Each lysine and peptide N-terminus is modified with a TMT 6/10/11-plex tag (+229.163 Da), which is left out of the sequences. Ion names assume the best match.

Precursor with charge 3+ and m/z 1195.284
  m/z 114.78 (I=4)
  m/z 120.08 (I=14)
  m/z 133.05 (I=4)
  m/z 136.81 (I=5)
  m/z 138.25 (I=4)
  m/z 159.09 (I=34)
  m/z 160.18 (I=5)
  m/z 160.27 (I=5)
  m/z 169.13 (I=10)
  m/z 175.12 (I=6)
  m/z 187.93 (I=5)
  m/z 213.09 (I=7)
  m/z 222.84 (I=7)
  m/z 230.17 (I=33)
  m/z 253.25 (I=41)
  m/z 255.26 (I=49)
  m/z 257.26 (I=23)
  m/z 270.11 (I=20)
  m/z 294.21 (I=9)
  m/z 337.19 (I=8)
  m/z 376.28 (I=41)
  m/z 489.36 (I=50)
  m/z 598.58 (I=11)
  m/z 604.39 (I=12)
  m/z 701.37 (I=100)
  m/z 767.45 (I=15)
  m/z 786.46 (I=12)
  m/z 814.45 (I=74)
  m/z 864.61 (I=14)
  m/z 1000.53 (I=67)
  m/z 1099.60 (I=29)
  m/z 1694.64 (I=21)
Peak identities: 701.37: b(4), 814.45: b(5), 1000.53: b(6), 489.36: y(2), 376.28: y(1), 159.09: imm(W), 230.17: whole tag, 1099.60: b(7), 767.45: y(4), 120.08: imm(F), 604.39: y(3), 786.46: a(5)
Proposed sequence: NLEDLWVETFPVGTEWDQLDSLYDIK, probability 90%
Intensity explained: 65%; Cleavages seen: 8 of 25; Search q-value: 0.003; From protein: Variant 2, Protein HEAT INTOLERANT 4 (KIW84_071397, A0A9D4ZTM2); Species: Pisum sativum

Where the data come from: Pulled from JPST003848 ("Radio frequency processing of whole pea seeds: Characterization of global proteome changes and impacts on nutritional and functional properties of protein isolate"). organism=Lathyrus oleraceus subsp. oleraceus. Conditions of this sample: material: seed protein isolate. The peptides result from digestion with trypsin. Note that the instrument was Q Exactive.